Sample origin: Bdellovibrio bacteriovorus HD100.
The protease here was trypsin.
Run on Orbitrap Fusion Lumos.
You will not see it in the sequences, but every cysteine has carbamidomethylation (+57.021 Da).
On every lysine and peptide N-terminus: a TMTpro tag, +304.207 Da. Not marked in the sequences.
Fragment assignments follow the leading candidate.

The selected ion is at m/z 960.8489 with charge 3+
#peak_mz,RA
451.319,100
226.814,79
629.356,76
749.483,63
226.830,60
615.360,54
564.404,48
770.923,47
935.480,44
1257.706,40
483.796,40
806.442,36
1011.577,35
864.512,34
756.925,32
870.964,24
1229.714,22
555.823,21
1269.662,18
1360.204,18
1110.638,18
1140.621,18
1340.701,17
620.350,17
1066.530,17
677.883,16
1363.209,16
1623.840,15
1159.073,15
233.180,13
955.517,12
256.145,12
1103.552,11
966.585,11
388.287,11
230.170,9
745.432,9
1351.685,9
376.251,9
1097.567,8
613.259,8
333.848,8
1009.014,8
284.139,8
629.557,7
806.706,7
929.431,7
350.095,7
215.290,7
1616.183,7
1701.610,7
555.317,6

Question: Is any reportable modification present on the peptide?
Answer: No modification to report.

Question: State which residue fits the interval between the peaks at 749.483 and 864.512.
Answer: Measured gap 115.029 versus residue mass 115.027: a match to aspartate (D).

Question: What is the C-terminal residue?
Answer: Lysine [K].

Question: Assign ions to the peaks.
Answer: 451.319 y1 +K | 564.404 y2 +I | 749.483 y4 +GQ | 864.512 y5 +D | 1011.577 y6 +F | 1140.621 y7 +E | 1269.662 y8 +E | 1340.701 y9 +A | 1623.840 y11 +PW | 966.585 b3 +NKD | 483.796 b3^2 | 1110.638 b5 +GS | 555.823 b5^2 | 1257.706 b6 +F | 629.356 b6^2 | 677.883 b7^2 +P | 770.923 b8^2 +W | 806.442 b9^2 +A | 870.964 b10^2 +E | 935.480 b11^2 +E | 1009.014 b12^2 +F | 1066.530 b13^2 +D | 1159.073 b15^2 +GQ | 620.350 b6-H2O^2 | 1229.714 a6 | 256.145 PW-CO internal | 284.139 PW internal | 613.259 PWAEE internal

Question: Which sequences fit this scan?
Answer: NKDGSFPWAEEFDGQIK
Conf.: very strong